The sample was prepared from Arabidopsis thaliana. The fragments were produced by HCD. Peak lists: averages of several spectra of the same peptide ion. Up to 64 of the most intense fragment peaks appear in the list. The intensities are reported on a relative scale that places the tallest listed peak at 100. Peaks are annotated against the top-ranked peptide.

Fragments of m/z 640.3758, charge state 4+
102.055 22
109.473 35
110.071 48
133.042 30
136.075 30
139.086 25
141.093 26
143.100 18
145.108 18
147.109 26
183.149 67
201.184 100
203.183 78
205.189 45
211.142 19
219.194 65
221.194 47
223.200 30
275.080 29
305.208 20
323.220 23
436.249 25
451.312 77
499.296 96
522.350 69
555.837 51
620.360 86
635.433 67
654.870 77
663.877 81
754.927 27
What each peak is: y1 = 451.31, y2 = 522.35, y3 = 635.43, b1 = 436.25, b3^2 = 499.30, b4^2 = 555.84, b5^2 = 620.36, b6^2 = 663.88, b6-H2O^2 = 654.87, int(PI-CO) = 183.15, int(PI) = 211.14, int(C[Carbamidomethyl]N) = 275.08, immonium E = 102.06, immonium C(cam) = 133.04, cleaved tag = 305.21
Proposed sequence: [iTRAQ8plex]-MK[iTRAQ8plex]ELESIC[Carbamidomethyl]NPIIAK[iTRAQ8plex]
Est. probability: 99%
Modified residues: an iTRAQ 8-plex tag on the N-terminus, an iTRAQ 8-plex tag on K2, carbamidomethylation on C8 and an iTRAQ 8-plex tag on K14; Formula: C92[13C]21H196N27[15N]3O31S2; Monoisotopic mass: 2557.4740 Da; Share of listed intensity explained: 56%; Order not shown by the fragments: K2-E3, I7-I11